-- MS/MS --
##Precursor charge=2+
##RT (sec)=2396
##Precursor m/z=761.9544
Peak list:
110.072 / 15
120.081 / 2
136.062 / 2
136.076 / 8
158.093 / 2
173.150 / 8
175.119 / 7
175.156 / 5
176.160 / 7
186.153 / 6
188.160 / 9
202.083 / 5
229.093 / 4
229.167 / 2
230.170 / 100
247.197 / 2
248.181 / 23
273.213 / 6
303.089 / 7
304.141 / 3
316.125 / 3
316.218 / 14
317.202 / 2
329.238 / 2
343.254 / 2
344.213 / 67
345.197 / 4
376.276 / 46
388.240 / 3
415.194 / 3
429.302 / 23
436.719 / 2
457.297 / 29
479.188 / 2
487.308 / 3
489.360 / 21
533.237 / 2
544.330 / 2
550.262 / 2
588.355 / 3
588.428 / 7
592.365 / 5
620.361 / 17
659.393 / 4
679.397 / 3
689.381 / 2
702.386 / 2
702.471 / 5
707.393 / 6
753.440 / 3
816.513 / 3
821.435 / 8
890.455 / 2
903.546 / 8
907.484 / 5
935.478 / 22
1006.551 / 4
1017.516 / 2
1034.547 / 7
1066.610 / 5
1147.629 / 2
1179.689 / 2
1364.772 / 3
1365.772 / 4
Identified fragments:
| m/z | ion |
|---|---|
| 376.276 | y1 +K[TMT6plex] |
| 489.360 | y2 +I |
| 588.428 | y3 +V |
| 702.471 | y4 +N |
| 816.513 | y5 +N |
| 903.546 | y6 +S |
| 1066.610 | y7 +Y |
| 1179.689 | y8 +I |
| 344.213 | b1 +[TMT6plex]-N |
| 457.297 | b2 +I |
| 620.361 | b3 +Y |
| 707.393 | b4 +S |
| 821.435 | b5 +N |
| 935.478 | b6 +N |
| 1034.547 | b7 +V |
| 1147.629 | b8 +I |
| 689.381 | b4-H2O |
| 1017.516 | b7-NH3 |
| 316.218 | a1 |
| 429.302 | a2 |
| 592.365 | a3 |
| 679.397 | a4 |
| 907.484 | a6 |
| 1006.551 | a7 |
| 753.440 | prec-NH3²⁺ |
| 202.083 | int(SN) |
| 229.093 | int(NN) |
| 316.125 | int(SNN) |
| 415.194 | int(SNNV) |
| 479.188 | int(YSNN) |
| 136.076 | Y immonium |
| 230.170 | cleaved tag |
First choice: [TMT6plex]-NIYSNNVIK[TMT6plex] (confidence 0.99)
Modifications: a TMT 6/10/11-plex tag on the N-terminus and a TMT 6/10/11-plex tag on K9
Monoisotopic mass: 1521.8921 Da
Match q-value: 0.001
Protein: PFC0475c protein (PFC0475c, Q689C2)
Precursor neutral mass: 1521.894 Da
Residues the ladder does not order: none

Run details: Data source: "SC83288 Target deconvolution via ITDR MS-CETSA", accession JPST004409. Taxonomy: Plasmodium falciparum. Sample details: run type: fraction series; material: live cells; treatment: SC83288 dose series and vehicle (DMSO); thermal challenge temperature: 37 °C; TMT channels: 10-point SC83288 concentration range and DMSO; fraction: 8. Digest: trypsin. MS instrument: Q Exactive | fragmentation: HCD.